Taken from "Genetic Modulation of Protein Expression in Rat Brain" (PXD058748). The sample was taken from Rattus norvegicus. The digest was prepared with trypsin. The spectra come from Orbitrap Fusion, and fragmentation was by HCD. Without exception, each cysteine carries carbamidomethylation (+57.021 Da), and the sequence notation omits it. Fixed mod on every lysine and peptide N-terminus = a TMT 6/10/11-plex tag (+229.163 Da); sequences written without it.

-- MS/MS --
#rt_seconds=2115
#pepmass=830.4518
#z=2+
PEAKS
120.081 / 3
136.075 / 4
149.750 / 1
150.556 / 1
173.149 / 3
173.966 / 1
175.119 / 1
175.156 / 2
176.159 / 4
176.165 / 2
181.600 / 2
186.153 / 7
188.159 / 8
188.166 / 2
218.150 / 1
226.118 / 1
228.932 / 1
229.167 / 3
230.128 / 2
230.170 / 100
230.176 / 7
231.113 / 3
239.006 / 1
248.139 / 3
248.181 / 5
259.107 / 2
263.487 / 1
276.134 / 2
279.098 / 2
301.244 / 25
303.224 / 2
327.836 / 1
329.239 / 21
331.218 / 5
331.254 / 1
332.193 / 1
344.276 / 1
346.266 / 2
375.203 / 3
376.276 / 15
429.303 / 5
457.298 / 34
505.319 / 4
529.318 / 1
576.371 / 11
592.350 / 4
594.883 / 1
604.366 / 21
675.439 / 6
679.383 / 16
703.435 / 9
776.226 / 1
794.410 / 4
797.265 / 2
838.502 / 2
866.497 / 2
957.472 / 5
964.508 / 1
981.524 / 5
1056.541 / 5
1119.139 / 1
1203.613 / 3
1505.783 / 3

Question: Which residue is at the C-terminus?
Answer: Residue: lysine (K).

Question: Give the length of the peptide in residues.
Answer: Number of residues: 10.

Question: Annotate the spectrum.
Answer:
* 376.276 = y1 +K
* 505.319 = y2 +E
* 592.350 = y3 +S
* 679.383 = y4 +S
* 794.410 = y5 +D
* 957.472 = y6 +Y
* 1056.541 = y7 +V
* 1203.613 = y8 +F
* 329.239 = b1 +V
* 457.298 = b2 +Q
* 604.366 = b3 +F
* 703.435 = b4 +V
* 866.497 = b5 +Y
* 981.524 = b6 +D
* 301.244 = a1
* 429.303 = a2
* 576.371 = a3
* 675.439 = a4
* 838.502 = a5
* 248.139 = int. QF-CO
* 276.134 = int. QF
* 279.098 = int. YD
* 375.203 = int. QFV
* 120.081 = immonium F
* 136.075 = immonium Y
* 230.170 = intact tag

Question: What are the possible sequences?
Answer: VQFVYDSSEK [0.99]

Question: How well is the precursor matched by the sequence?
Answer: Using the theoretical m/z of 830.4533, one obtains an error of -1.9 ppm.